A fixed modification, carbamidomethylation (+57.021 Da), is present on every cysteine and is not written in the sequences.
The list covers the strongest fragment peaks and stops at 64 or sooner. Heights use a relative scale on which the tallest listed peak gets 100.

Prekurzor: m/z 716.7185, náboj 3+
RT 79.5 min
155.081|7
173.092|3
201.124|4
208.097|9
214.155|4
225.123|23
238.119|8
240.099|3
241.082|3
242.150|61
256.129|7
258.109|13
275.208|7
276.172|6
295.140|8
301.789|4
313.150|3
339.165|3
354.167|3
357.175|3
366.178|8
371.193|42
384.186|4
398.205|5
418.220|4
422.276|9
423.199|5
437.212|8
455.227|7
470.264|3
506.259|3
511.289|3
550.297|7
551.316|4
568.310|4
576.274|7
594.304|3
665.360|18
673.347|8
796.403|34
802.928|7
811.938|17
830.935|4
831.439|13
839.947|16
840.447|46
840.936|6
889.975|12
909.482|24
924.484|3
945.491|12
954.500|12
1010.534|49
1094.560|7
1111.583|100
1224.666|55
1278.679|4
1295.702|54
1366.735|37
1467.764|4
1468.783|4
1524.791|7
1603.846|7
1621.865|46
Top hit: IQEVGPGTAALTTLMNEFKK
Reliability: 0.99
Modifications: none
Calculated monoisotopic mass: 2147.1296 Da
Matched intensity: 78%
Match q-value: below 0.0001
Protein: Probable endonuclease LCL3 (SMACR_05033, A0A8S9A2R0)
Position in protein: 663-682
Order taken from the database: I1-Q2, P6-T8
Peak identities:
* 275.208 = y2
* 422.276 = y3
* 551.316 = y4
* 665.360 = y5
* 796.403 = y6
* 909.482 = y7
* 1010.534 = y8
* 1111.583 = y9
* 1224.666 = y10
* 1295.702 = y11
* 1366.735 = y12
* 1621.865 = y15
* 839.947 = y16^2
* 242.150 = b2
* 371.193 = b3
* 470.264 = b4
* 924.484 = b10
* 1094.560 = y9-NH3
* 1278.679 = y11-NH3
* 1603.846 = y15-H2O
* 802.928 = y15-NH3^2
* 830.935 = y16-H2O^2
* 831.439 = y16-NH3^2
* 945.491 = y18-NH3^2
* 225.123 = b2-NH3
* 354.167 = b3-NH3
* 214.155 = a2
* 155.081 = internal-GP
* 173.092 = internal-TA
* 238.119 = internal-PGT-H2O
* 240.099 = internal-QE-H2O
* 256.129 = internal-PGT
* 258.109 = internal-QE
* 276.172 = internal-FK
* 313.150 = internal-GPGT
* 339.165 = internal-QEV-H2O
* 357.175 = internal-QEV
* 398.205 = internal-PGTAA
* 511.289 = internal-PGTAAL

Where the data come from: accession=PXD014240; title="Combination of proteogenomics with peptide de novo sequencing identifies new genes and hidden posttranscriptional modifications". Sampled organism(s): Sordaria macrospora. Proteolytic enzyme: trypsin.